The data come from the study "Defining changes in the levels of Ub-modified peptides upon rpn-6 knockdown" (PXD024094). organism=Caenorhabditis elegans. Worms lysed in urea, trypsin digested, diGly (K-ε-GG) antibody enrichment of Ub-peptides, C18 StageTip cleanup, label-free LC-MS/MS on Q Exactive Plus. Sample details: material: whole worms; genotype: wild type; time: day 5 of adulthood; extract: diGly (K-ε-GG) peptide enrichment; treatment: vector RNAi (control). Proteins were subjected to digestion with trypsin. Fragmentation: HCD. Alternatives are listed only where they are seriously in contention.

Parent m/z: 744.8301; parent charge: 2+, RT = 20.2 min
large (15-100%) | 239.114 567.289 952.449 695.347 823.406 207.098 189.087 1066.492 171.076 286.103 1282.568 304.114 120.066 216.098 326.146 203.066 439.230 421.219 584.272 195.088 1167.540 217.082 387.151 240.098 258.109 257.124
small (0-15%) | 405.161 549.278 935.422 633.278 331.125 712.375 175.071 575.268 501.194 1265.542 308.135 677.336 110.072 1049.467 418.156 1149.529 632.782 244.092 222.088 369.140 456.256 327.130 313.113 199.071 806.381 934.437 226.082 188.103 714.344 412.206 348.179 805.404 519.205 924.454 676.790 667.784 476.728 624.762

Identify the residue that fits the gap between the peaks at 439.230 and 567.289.
Gap: 128.059 | Match: glutamine (Q) | Residue mass: 128.059

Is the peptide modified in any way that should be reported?
Negative.

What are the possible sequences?
THSLQQQENTDST - very high

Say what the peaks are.
239.114 b2
567.289 b5
952.449 b8
695.347 b6
823.406 b7
207.098 y2
189.087 y2-H2O
1066.492 b9
1282.568 b11
304.114 y3-H2O
120.066 y1
216.098 internal NT
326.146 b3
203.066 internal DS
439.230 b4
421.219 b4-H2O
584.272 b10^2+
1167.540 b10
217.082 internal TD
240.098 internal QE-H2O
258.109 internal QE
257.124 internal QQ
405.161 y4-H2O
549.278 b5-H2O
935.422 b8-NH3
633.278 b11-NH3^2+
331.125 internal NTD
175.071 internal DS-CO
575.268 b10-H2O^2+
1265.542 b11-NH3
308.135 b3-H2O
677.336 b6-H2O
110.072 imm. H
1049.467 b9-NH3
418.156 internal NTDS
1149.529 b10-H2O
632.782 b11-H2O^2+
244.092 internal EN
313.113 internal NTD-H2O
199.071 internal TD-H2O
806.381 b7-NH3
934.437 b8-H2O
226.082 internal EN-H2O
188.103 internal NT-CO
412.206 b7^2+
348.179 b6^2+
519.205 y5-H2O
924.454 a8
676.790 b12-NH3^2+
476.728 b8^2+

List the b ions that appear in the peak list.
b2, b3, b4, b5, b6, b7, b8, b9, b10 and b11.

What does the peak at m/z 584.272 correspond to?
m/z 584.272 is assigned as b10^2+, that is, the first 10 residues (THSLQQQENT), charge 2+.

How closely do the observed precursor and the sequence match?
The calculated m/z equals 744.8317; accordingly, the error equals -2.1 ppm.

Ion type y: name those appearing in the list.
y1 and y2.